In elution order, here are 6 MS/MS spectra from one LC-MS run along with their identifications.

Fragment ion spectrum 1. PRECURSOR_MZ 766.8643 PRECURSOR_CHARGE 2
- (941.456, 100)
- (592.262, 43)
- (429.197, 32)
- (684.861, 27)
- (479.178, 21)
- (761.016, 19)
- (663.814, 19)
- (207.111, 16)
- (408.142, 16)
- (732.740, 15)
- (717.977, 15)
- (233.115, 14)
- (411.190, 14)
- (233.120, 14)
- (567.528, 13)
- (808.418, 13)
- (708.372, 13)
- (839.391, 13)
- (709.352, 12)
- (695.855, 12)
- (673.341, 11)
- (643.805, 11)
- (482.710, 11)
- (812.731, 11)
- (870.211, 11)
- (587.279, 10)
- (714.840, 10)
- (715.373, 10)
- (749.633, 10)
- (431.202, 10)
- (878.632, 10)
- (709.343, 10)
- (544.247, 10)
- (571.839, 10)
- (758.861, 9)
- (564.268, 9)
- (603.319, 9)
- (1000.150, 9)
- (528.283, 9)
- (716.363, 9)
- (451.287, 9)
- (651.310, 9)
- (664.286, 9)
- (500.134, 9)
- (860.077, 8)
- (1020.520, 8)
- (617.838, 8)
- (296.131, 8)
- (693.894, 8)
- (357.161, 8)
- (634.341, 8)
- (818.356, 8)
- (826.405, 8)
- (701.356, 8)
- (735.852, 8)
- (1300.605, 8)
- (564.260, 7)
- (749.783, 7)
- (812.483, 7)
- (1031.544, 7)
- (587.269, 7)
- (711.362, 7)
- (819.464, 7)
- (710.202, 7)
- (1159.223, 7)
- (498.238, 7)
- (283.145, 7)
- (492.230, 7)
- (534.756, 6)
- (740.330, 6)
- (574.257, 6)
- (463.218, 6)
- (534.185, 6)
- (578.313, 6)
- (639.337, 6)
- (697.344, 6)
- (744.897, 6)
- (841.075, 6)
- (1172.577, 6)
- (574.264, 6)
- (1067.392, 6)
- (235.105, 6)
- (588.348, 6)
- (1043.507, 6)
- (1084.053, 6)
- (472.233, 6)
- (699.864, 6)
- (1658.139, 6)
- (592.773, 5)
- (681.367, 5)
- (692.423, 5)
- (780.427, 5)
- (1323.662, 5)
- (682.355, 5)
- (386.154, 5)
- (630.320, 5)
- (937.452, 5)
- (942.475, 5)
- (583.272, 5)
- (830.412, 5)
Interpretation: AYEDLPEKPQEVD
Estimated confidence: 99%
Modified residues: none; Share of listed intensity explained: 28%; Bond coverage: 7 of 12; Stretches of unproven order: A1-Y2, E3-D4, P6-E7, Q10-E11, V12-D13
What each peak is: y(8) 941.456; b(5) 592.262; b(4) 479.178; a(2) 207.111; internal-YED 408.142; y(2) 233.115; internal-PEKPQE 709.352; y(6) 715.373; a(5) 564.268; b(7) 818.356; y(7)-H2O 826.405; b(11) 1300.605; y(5) 587.269; b(5)-H2O 574.257; y(6)-H2O 697.344; b(2) 235.105; b(9) 1043.507

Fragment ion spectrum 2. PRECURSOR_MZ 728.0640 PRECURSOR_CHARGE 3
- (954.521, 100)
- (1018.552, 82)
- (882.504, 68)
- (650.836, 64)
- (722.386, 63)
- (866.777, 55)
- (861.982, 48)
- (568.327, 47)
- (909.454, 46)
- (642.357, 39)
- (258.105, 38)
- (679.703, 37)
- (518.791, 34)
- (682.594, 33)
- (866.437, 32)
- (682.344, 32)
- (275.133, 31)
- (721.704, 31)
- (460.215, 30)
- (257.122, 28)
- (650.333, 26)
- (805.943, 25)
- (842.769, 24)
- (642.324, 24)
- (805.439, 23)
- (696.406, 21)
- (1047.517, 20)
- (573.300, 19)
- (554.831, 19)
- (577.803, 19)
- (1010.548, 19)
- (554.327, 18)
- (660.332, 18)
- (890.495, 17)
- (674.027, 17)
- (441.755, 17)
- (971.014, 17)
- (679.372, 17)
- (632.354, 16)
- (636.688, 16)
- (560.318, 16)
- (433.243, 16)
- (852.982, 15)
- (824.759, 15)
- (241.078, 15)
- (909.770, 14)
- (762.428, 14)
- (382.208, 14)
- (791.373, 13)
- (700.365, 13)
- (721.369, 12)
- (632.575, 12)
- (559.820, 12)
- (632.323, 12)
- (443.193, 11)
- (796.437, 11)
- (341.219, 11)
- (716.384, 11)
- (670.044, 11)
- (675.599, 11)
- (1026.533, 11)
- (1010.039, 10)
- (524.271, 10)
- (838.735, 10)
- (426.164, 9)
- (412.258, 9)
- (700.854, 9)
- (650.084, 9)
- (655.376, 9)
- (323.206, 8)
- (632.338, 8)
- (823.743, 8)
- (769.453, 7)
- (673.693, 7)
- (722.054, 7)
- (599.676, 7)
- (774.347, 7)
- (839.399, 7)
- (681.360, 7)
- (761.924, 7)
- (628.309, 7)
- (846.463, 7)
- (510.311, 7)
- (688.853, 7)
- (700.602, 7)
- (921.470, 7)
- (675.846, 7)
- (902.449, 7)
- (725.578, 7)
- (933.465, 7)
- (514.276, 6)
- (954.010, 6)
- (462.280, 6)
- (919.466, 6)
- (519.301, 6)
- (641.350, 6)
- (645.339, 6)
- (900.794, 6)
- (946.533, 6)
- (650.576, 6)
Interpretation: [+42.0106]-AKVAKDLNPGVQKMSLGQQQ
Estimated confidence: 99%
Modified residues: acetylation on the N-terminus; Share of listed intensity explained: 57%; Bond coverage: 15 of 19; Stretches of unproven order: A1-K2, K5-D6, L7-N8, P9-G10
What each peak is: b(18)++ 954.521; b(19)++ 1018.552; b(8) 882.504; y(12)++ 650.836; prec-NH3+++ 722.386; b(16)++ 861.982; b(11)++ 568.327; y(2)-NH3 258.105; b(10)++ 518.791; y(2) 275.133; y(4) 460.215; y(2)-H2O 257.122; b(15)++ isotope 805.943; y(6)-H2O 642.324; b(15)++ 805.439; b(13)++ 696.406; y(9) 1047.517; y(5) 573.300; b(19)-NH3++ isotope 1010.548; y(6) 660.332; b(17)++ 890.495; b(8)++ 441.755; y(18)++ 971.014; b(12)++ 632.354; b(11)-NH3++ isotope 560.318; b(8)-NH3++ 433.243; b(16)-H2O++ 852.982; internal-LNPG 382.208; y(7) 791.373; b(11)-NH3++ 559.820; y(4)-NH3 443.193; b(15)-H2O++ 796.437; b(3) 341.219; b(19)-NH3++ 1010.039; y(9)++ 524.271; b(4) 412.258; b(6) 655.376; b(3)-H2O 323.206; prec-H2O+++ 722.054; y(7)-NH3 774.347; b(14)++ 761.924; y(17)++ 921.470; y(8)-NH3 902.449; y(8) 919.466

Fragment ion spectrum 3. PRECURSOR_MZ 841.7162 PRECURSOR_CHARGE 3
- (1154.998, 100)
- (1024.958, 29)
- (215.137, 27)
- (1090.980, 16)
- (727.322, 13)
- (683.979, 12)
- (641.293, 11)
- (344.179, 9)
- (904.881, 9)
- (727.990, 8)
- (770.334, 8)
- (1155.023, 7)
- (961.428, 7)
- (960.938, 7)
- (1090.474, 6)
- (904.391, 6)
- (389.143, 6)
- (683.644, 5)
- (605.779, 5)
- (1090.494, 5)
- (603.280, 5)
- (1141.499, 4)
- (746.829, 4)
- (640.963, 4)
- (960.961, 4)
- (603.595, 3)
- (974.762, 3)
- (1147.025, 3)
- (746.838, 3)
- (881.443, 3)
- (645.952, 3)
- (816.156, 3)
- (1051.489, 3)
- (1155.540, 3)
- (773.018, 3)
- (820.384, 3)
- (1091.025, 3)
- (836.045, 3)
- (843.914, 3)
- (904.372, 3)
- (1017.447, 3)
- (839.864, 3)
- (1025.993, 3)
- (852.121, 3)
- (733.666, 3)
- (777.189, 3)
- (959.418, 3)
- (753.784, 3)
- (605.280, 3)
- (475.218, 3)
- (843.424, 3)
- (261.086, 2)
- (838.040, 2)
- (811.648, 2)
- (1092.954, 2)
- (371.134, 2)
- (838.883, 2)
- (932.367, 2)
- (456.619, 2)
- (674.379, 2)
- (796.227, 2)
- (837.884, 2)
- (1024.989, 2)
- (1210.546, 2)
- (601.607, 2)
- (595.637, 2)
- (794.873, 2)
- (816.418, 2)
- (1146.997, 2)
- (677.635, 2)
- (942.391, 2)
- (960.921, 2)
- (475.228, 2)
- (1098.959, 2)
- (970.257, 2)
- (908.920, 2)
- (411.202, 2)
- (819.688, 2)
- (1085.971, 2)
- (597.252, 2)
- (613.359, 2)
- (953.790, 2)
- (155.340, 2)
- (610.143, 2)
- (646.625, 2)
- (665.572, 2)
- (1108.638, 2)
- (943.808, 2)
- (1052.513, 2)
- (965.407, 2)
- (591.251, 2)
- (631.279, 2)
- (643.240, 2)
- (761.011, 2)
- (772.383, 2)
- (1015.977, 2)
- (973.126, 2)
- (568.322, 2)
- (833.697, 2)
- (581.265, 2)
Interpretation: IGSHAAFHQMEPADGEELQMEPV
Estimated confidence: 90%
Modified residues: none; Share of listed intensity explained: 42%; Bond coverage: 10 of 22; Stretches of unproven order: I1-H8, M10-E11, P12-D14, G15-E16, P22-V23
What each peak is: b(21)++ 1154.998; b(19)++ 1024.958; y(2) 215.137; y(3) 344.179; b(18)++ 960.938; b(20)++ 1090.474; b(17)++ 904.391; y(5) 603.280; b(14)++ 746.838; prec-NH3+++ 836.045; b(16)++ 839.864; b(11)++ 605.280; y(4) 475.218; b(9)++ 475.228; b(8)++ 411.202

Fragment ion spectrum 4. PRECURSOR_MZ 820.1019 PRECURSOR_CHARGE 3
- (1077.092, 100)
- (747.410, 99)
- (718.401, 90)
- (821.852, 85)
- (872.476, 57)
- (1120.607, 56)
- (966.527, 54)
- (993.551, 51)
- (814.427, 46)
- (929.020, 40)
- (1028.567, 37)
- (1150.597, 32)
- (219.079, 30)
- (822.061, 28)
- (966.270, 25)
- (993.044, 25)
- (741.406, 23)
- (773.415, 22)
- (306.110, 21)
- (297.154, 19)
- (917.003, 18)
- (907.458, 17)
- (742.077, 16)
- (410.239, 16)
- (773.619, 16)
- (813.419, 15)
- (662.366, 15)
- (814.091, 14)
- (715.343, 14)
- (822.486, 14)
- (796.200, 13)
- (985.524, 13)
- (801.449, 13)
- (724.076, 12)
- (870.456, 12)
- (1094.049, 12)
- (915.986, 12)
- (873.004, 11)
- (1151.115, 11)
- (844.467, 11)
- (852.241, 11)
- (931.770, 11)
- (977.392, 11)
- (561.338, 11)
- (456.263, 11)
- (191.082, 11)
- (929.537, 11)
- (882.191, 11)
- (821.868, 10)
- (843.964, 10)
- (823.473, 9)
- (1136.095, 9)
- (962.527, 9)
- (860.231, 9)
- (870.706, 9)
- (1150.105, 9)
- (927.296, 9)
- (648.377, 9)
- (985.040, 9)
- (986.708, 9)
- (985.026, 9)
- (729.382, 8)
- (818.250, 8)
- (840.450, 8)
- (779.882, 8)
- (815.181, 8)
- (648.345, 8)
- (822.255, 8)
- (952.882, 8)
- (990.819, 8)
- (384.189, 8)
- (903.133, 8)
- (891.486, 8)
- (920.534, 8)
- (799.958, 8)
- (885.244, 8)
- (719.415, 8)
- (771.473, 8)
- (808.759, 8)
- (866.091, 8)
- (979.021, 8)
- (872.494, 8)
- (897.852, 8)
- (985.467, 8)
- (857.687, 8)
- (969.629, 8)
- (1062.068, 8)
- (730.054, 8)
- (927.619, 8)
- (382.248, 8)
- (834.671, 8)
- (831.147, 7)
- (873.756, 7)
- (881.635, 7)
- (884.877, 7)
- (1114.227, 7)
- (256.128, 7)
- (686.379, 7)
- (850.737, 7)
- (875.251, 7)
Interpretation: SMSPAQLGTTIYKEFEKRKML
Estimated confidence: 90%
Modified residues: none; Share of listed intensity explained: 45%; Bond coverage: 8 of 20; Stretches of unproven order: S1-M2, T9-I11, Y12-L21
What each peak is: y(18)++ 1077.092; y(19)+++ 747.410; y(18)+++ 718.401; y(14)++ 872.476; y(19)++ 1120.607; y(16)++ isotope 993.551; prec-NH3+++ 814.427; y(15)++ 929.020; y(17)++ 1028.567; b(2) 219.079; y(16)++ 993.044; b(3) 306.110; internal-PAQ 297.154; internal-PAQL 410.239; prec-H2O+++ 814.091; b(7) 715.343; y(13)++ isotope 844.467; a(2) 191.082; y(13)++ 843.964; internal-SPAQ 384.189; internal-SPA 256.128; y(10)++ 686.379

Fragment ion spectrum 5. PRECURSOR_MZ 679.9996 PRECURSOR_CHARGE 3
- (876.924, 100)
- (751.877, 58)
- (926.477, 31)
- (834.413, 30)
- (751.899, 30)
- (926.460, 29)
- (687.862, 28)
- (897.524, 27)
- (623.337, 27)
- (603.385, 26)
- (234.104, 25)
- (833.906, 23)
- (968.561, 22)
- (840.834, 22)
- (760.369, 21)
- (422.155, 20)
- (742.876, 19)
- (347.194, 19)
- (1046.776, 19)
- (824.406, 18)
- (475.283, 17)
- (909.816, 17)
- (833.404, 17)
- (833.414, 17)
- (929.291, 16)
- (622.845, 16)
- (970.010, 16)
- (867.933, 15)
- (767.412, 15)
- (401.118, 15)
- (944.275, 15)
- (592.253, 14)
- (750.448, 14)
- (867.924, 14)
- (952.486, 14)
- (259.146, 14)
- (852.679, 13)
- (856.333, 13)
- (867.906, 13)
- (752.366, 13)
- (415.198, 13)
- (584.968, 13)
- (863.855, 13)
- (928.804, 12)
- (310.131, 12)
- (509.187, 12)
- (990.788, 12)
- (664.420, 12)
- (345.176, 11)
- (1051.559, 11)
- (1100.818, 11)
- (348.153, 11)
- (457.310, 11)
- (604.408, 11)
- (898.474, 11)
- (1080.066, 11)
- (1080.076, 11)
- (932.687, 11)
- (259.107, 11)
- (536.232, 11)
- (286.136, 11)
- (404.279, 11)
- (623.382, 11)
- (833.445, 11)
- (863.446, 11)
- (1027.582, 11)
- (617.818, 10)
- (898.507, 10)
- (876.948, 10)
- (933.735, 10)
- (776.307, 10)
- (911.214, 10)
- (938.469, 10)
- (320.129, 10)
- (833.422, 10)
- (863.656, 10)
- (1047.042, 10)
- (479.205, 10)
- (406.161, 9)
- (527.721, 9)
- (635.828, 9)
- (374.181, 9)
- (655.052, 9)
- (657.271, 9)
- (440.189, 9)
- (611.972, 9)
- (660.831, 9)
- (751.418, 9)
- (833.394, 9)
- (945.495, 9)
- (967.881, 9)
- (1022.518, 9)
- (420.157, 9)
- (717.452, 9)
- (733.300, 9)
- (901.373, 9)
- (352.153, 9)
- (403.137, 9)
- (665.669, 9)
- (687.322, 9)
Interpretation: GEVSYEEFEAFFKKLSQ
Estimated confidence: 99%
Modified residues: none; Share of listed intensity explained: 34%; Bond coverage: 12 of 16; Stretches of unproven order: G1-E2, F8-E9, S16-Q17
What each peak is: y(14)++ 876.924; y(12)++ 751.877; y(15)++ 926.460; y(7) 897.524; y(5) 603.385; y(2) 234.104; y(8) 968.561; internal-YEE 422.155; y(12)-H2O++ 742.876; y(3) 347.194; y(13)-H2O++ 824.406; y(4) 475.283; y(13)++ 833.414; y(10)++ 622.845; y(6) 750.448; y(14)-H2O++ 867.924; internal-SYEE 509.187; internal-FEA 348.153; internal-KKLS 457.310; b(5) 536.232; b(3) 286.136; b(7)-H2O 776.307; internal-EEF 406.161

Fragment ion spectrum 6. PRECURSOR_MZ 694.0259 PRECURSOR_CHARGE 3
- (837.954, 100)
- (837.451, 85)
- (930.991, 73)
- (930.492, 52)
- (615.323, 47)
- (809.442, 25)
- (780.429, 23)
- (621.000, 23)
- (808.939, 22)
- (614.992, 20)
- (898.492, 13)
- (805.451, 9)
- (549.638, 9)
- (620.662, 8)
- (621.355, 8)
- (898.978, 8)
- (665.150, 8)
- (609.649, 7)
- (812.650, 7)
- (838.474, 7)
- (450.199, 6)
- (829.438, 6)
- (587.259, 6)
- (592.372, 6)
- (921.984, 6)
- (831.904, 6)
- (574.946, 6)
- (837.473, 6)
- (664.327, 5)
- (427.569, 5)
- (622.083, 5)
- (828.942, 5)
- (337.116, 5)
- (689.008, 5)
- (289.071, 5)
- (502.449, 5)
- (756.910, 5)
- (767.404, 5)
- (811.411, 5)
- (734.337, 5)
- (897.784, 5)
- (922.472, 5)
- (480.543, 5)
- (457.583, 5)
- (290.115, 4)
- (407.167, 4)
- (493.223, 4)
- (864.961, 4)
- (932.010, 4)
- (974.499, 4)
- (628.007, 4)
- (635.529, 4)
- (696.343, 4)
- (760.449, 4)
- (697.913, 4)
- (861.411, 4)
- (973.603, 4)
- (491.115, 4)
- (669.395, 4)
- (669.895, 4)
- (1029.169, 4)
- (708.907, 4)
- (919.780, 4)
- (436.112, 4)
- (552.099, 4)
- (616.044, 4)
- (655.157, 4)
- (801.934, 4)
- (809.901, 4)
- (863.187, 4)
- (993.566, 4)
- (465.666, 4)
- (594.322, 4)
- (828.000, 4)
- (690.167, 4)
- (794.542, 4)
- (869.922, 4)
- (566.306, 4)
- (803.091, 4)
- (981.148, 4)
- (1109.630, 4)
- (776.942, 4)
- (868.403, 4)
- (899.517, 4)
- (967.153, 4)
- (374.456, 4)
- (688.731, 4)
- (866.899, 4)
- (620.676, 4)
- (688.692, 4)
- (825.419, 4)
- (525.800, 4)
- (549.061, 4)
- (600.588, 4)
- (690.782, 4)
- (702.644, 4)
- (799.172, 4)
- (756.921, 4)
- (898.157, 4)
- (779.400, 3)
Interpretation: GYWGGPAFLRKLFHLGM[+15.9949]N
Estimated confidence: 99%
Modified residues: oxidation on M17; Share of listed intensity explained: 52%; Bond coverage: 10 of 17; Stretches of unproven order: G1-Y2, P6-L9, R10-L12, G16-M17
What each peak is: y(15)++ isotope 837.954; y(15)++ 837.451; y(16)++ isotope 930.991; y(16)++ 930.492; y(14)++ isotope 809.442; y(13)++ 780.429; y(14)++ 808.939; y(16)-CH4SO++ 898.492; y(15)-CH4SO++ 805.451; y(16)+++ 620.662; y(4) 450.199; y(15)-NH3++ isotope 829.438; y(5) 587.259; y(16)-NH3++ 921.984; y(15)-NH3++ 828.942; y(3) 337.116; y(6) 734.337; b(3) 407.167; b(17)++ 974.499; y(9)++ 566.306; y(14)-CH4SO++ 776.942

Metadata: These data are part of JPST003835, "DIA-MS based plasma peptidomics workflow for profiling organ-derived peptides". Sample species: Mus musculus. Conditions of this sample: material: kidney; extract: endogenous peptide extract. Sample preparation did not include digestion with a protease. Measurements were performed with timsTOF HT as the instrument.